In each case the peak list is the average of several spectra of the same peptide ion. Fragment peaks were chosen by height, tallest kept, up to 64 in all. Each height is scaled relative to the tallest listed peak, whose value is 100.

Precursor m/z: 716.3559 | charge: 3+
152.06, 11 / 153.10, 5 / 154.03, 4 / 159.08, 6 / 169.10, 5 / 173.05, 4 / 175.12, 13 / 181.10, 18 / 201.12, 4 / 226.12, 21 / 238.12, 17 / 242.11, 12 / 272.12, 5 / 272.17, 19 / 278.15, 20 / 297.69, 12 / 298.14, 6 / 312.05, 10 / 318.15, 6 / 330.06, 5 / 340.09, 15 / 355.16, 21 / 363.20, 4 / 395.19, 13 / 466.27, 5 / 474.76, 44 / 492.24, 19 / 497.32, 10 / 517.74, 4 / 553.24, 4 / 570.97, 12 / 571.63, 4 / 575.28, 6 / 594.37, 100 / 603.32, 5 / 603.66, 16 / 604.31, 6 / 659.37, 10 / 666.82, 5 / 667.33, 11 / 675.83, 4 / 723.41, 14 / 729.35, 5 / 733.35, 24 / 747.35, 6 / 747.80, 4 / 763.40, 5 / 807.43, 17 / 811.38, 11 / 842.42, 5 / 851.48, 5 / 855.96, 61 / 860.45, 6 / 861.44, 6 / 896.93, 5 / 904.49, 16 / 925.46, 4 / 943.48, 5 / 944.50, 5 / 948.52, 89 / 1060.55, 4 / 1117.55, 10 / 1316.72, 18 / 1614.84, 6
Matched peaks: 594.37 (y5), 948.52 (y8), 855.96 (y16^2+), 474.76 (y8^2+), 733.35 (b8-98), 355.16 (int PQE), 226.12 (int PQ), 272.17 (y2), 492.24 (int PPPAE), 1316.72 (y12), 807.43 (y15^2+), 904.49 (y17^2+), 340.09 (b3), 723.41 (y6), 175.12 (y1), 395.19 (int PPAE), 242.11 (b3-98), 297.69 (y5^2+), 497.32 (y4), 604.31 (b7-98), 159.08 (b2), 298.14 (int PAE), 851.48 (y7), 169.10 (int PA), 603.32 (y17^3+), 201.12 (int SL), 363.20 (int PPPA)
Best match: SAT[+79.9663]PPPAEPASLPQEPPKPR - medium, 70%; or S[+79.9663]ATPPPAEPASLPQEPPKPR - very low, 30%

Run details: The origin of the sample is Mus musculus. The peptide ions were fragmented by HCD.